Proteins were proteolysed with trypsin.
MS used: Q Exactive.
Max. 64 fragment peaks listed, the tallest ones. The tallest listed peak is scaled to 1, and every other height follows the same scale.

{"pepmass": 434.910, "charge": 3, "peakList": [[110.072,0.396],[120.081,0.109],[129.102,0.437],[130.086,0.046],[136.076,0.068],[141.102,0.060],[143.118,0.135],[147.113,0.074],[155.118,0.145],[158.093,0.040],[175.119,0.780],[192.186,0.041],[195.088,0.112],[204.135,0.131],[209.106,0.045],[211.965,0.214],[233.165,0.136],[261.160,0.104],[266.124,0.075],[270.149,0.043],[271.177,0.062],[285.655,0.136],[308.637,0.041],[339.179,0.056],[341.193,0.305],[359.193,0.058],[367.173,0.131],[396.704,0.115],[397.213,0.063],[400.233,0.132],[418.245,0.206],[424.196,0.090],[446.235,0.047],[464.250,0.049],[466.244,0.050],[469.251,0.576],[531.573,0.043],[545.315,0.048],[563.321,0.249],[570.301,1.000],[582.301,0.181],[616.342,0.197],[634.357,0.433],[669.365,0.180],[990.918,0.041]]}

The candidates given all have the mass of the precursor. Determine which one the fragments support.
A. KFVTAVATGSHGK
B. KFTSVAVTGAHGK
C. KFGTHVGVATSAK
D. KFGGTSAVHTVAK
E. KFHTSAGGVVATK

Answer: B

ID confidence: confident, 99%
Matched peaks:
ion	m/z
y1	147.113
y2	204.135
y3	341.193
y5	469.251
y6	570.301
y6^2	285.655
y7	669.365
b4	464.250
b5	563.321
b6	634.357
y1-H2O	129.102
y1-NH3	130.086
b4-H2O	446.235
b5-H2O	545.315
b6-H2O	616.342
HG internal	195.088
AH internal	209.106
GAH internal	266.124
TSVA internal	359.193
TGAH internal	367.173
immonium H	110.072
immonium F	120.081